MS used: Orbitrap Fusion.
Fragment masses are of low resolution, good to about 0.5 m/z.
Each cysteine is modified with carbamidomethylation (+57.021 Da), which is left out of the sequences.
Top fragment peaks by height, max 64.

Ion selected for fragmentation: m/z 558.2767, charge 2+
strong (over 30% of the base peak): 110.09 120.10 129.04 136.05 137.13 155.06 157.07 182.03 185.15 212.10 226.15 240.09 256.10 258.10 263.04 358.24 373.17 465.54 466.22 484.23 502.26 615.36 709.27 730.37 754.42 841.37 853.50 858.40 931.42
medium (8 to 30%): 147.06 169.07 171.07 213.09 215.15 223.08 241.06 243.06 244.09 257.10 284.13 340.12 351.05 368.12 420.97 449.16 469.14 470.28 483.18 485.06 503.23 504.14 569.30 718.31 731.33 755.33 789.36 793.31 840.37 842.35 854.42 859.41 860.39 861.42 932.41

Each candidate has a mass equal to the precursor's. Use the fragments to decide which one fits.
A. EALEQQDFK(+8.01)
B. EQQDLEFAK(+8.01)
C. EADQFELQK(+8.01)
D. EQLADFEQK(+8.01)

Answer: B

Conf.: 99%
Fragment annotation: {"b2-18": 240.09, "y1-18": 137.13, "y3": 373.17, "y1": 155.06, "y2": 226.15, "y4": 502.26, "y6": 730.37, "y5": 615.36, "imm(F)": 120.10, "y7": 858.40, "a3": 358.24, "b2": 258.10, "b4-18": 483.18, "y6 13C": 731.33, "b3-18": 368.12, "y7 13C": 859.41, "y4 13C": 503.23}